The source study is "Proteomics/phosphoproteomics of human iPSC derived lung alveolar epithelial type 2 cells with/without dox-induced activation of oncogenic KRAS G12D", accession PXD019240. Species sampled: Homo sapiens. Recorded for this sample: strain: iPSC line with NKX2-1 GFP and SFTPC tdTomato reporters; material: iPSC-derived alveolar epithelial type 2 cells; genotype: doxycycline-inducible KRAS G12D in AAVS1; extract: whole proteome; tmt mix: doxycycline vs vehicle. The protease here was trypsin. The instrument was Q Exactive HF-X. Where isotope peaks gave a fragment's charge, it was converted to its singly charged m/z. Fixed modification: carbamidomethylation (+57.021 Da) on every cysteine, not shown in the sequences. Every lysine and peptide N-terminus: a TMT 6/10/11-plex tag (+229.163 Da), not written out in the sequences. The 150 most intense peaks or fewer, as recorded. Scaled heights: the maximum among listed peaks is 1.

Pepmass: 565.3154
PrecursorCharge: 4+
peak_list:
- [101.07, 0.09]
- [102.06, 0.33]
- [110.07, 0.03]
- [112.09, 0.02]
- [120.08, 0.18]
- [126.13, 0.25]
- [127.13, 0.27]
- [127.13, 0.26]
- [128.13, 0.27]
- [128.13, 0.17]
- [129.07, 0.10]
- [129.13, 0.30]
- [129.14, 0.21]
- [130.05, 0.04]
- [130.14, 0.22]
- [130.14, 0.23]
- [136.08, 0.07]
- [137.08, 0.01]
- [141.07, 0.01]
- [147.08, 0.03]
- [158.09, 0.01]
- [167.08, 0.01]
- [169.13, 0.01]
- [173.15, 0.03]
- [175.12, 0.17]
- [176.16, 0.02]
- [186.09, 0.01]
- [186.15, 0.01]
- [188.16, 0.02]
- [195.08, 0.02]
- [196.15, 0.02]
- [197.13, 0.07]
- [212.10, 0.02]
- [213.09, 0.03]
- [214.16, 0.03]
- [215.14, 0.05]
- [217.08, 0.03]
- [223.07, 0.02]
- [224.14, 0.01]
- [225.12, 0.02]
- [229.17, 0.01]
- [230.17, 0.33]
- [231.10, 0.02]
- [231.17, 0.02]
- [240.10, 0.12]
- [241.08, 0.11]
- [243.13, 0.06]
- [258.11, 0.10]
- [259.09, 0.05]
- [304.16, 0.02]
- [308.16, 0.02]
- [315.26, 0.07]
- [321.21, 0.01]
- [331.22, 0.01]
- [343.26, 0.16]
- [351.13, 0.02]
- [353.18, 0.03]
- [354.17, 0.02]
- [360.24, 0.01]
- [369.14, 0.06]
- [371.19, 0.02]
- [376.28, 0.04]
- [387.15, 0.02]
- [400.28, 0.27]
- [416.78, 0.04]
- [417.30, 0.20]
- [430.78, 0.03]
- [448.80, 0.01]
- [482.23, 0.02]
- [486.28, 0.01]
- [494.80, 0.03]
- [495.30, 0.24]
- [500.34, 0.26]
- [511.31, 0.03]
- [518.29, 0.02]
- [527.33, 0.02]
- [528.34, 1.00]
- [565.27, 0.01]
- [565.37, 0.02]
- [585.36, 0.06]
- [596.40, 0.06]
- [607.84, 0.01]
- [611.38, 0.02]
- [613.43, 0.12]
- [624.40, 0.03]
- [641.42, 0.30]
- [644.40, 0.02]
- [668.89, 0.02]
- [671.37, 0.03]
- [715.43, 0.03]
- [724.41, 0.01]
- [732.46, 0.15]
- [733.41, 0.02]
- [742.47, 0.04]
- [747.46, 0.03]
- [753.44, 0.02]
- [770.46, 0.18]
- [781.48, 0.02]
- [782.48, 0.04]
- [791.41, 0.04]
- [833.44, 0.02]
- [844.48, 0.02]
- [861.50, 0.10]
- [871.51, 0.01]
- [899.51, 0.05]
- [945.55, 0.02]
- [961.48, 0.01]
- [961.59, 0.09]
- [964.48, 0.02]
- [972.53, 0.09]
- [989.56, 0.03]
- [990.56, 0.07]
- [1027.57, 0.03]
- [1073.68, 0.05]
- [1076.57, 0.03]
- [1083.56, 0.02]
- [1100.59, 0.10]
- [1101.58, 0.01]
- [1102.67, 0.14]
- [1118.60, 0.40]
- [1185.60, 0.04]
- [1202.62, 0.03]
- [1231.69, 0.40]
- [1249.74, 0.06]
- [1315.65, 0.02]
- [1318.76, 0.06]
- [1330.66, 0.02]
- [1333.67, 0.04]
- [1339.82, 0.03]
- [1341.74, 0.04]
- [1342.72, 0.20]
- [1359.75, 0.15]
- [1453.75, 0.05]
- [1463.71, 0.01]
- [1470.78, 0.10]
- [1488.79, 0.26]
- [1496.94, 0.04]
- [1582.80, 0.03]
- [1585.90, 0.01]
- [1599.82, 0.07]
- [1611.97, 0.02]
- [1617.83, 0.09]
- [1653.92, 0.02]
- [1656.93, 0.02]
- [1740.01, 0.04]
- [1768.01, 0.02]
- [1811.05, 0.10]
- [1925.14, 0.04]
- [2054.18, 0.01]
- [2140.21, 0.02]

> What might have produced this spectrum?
{"IGQLEEQLEQEAKER": "99%"}

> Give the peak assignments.
528.34 [b3] | 1231.69 [y8] | 1118.60 [y7] | 102.06 [imm(E)] | 230.17 [tag ion] | 641.42 [b4] | 129.13 [reporter] | 400.28 [b2] | 128.13 [reporter] | 127.13 [reporter] | 500.34 [a3] | 127.13 [reporter] | 1488.79 [y10] | 126.13 [reporter] | 130.14 [reporter] | 130.14 [reporter] | 129.14 [reporter] | 1342.72 [y9-NH3] | 770.46 [b5] | 175.12 [y1] | 128.13 [reporter] | 343.26 [b1] | 1359.75 [y9] | 732.46 [y4] | 240.10 [internal EQ-H2O] | 613.43 [a4] | 241.08 [internal EE-H2O] | 1100.59 [y7-H2O] | 258.11 [internal EQ] | 1470.78 [y10-H2O] | 861.50 [y5] | 972.53 [y6-NH3] | 1617.83 [y11] | 101.07 [imm(Q)] | 315.26 [a1] | 1599.82 [y11-H2O] | 243.13 [internal LE] | 369.14 [internal EEQ-H2O] | 899.51 [b6] | 215.14 [internal LE-CO] | 259.09 [internal EE] | 742.47 [a5] | 1341.74 [y9-H2O] | 715.43 [y4-NH3] | 671.37 [y9-H2O^2] | 624.40 [b4-NH3] | 1027.57 [b7] | 353.18 [internal QLE-H2O] | 511.31 [b3-NH3] | 989.56 [y6] | 304.16 [y2] | 844.48 [y5-NH3] | 112.09 [imm(R-NH3)] | 644.40 [y3-NH3] | 371.19 [internal QLE] | 753.44 [b5-NH3] | 225.12 [internal LE-H2O] | 387.15 [internal EEQ] | 231.17 [tag ion isotope] | 231.10 [internal EE-CO] | 158.09 [y1-NH3] | 486.28 [y6-H2O^2] | 186.09 [internal GQ] | 1101.58 [y7-NH3] | 331.22 [y3^2] | 607.84 [y8-NH3^2] | 871.51 [a6]

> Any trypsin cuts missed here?
missed=1; after K13.

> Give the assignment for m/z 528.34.
The annotation at m/z 528.34 is b3, which stands for the first 3 residues (IGQ), charge 1+.

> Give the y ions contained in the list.
y1, y2, y3, y4, y5, y6, y7, y8, y9, y10 and y11.